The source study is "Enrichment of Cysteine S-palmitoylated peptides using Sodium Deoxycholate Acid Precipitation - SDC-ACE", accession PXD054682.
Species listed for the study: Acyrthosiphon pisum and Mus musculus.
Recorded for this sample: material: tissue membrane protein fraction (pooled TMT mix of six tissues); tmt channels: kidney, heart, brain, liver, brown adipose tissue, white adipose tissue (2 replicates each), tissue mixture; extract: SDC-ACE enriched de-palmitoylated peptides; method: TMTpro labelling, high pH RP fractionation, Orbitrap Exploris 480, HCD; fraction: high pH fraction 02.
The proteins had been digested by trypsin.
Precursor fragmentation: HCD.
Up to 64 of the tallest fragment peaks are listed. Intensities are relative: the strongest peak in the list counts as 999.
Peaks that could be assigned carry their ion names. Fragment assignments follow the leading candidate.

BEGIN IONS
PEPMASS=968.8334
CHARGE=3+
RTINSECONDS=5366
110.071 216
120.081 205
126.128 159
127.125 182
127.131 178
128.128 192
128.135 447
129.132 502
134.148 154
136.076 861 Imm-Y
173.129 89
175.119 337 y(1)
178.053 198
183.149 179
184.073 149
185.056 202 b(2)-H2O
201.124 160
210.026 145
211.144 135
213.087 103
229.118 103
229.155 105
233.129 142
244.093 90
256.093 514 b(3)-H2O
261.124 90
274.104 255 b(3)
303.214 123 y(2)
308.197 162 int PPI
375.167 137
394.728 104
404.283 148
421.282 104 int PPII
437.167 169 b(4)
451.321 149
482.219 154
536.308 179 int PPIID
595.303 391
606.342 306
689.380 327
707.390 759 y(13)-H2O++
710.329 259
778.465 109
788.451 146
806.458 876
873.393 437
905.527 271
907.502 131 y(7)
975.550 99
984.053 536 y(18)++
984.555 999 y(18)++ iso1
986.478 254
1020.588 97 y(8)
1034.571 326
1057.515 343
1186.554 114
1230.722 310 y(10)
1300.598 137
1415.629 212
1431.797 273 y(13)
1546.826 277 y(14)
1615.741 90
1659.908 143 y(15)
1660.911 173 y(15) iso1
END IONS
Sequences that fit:
* DSAYVTWDPPIIDGGSPIINYVVEKR (prob. 0.90)
Molecular formula: C133H202N32O41; Monoisotopic mass: 2903.4705 Da; Precursor mass error: +2.7 ppm; Share of listed intensity explained: 41%; Cleavages seen: 11 of 25; From protein: Titin (Ttn, A2ASS6); Location: 21590-21615; Measured neutral mass: 2903.478 Da; Residues the ladder does not order: D1-A3, V5-D8, P9-I11, G14-S16, P17-I18, N20-E24